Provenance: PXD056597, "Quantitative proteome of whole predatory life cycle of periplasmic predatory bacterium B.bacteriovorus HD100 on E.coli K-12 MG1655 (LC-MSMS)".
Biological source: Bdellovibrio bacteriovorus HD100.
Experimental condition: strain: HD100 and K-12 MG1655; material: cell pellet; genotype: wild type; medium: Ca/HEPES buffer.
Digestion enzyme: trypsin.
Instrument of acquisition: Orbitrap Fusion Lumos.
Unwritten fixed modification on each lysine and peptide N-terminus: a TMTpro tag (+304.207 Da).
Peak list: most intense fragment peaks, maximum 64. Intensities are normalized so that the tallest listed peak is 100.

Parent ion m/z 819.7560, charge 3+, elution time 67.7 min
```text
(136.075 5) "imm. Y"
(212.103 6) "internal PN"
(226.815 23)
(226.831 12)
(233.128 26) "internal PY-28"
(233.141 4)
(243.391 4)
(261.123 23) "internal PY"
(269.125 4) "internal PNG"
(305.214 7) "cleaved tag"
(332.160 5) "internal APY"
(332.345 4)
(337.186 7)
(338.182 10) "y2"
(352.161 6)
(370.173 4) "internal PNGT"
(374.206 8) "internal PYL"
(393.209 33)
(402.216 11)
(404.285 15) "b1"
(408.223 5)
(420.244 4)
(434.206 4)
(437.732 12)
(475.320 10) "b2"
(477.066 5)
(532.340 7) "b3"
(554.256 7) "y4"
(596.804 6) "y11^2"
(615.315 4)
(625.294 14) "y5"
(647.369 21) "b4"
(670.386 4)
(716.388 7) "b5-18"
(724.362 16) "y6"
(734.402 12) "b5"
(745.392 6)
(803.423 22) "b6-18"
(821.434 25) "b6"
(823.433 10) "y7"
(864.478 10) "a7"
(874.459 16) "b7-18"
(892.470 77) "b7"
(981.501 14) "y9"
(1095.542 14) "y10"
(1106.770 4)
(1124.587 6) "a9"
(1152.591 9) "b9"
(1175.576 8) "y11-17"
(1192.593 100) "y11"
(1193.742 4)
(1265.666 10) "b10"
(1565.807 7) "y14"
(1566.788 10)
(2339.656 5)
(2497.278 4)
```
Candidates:
1. VAGDSSAPYLPNGTVVASEYR (almost certain, 99%)
Mods: only the fixed ones; Chemical formula: C102[13C]7H170N26[15N]2O36; Error: -1.9 ppm; Explained intensity: 76%; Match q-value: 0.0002; Species: Bdellovibrio bacteriovorus; Neutral mass: 2456.246 Da; Stretches of unproven order: P8-Y9, G13-T14, S18-E19, Y20-R21